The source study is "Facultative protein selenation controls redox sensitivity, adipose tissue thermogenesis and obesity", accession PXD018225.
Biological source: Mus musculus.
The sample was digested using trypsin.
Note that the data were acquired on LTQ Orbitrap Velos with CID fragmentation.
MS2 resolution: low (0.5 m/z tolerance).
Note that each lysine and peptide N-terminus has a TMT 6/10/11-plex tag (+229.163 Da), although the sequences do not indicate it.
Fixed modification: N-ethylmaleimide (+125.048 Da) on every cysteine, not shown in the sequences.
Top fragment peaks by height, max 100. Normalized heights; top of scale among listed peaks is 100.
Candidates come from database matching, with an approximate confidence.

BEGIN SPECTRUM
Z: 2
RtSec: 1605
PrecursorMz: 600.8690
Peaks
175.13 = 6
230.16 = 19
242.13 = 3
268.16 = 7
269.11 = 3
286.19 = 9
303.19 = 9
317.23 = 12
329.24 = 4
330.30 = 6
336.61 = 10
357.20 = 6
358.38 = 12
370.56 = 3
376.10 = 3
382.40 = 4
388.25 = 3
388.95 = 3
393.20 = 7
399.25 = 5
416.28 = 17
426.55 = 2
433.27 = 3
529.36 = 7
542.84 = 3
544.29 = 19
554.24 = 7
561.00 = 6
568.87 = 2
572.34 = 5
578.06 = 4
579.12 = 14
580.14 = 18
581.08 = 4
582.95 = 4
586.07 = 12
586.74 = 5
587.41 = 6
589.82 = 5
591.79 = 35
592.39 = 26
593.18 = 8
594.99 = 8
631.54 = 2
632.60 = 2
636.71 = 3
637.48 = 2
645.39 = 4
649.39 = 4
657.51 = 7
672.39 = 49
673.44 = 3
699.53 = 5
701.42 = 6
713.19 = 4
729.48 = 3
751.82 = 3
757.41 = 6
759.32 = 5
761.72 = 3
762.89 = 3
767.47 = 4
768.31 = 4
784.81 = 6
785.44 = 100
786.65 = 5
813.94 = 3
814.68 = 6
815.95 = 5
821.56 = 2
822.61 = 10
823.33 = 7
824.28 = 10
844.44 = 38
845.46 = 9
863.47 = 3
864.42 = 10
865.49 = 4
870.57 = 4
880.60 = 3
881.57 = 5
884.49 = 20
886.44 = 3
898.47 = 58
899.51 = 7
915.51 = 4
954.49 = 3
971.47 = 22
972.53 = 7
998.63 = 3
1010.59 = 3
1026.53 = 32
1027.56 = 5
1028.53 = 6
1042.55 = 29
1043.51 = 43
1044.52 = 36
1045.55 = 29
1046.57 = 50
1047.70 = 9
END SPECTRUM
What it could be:
1. SVQQLIQR [0.99]
PTMs: only the fixed ones | Calculated monoisotopic mass: 1199.7189 Da | Cleavages seen: 6 of 7 | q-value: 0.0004 | Protein: Xaa-Pro aminopeptidase 3 (Xpnpep3, B7ZMP1) | Protein's organism: Mus musculus | Precursor neutral mass: 1199.723 Da | Order not shown by the fragments: none
Assignments: 175.13 y1; 286.19 y2-NH3; 303.19 y2; 317.23 b1; 388.25 a2; 416.28 y3 or b2; 529.36 y4; 544.29 b3; 591.79 parent-H2O^2; 672.39 b4; 673.44 b4 M+1; 785.44 y6; 870.57 a6; 880.60 b6-H2O; 881.57 b6-NH3; 884.49 y7; 898.47 b6; 899.51 b6 M+1; 998.63 a7; 1026.53 b7; 1027.56 b7 M+1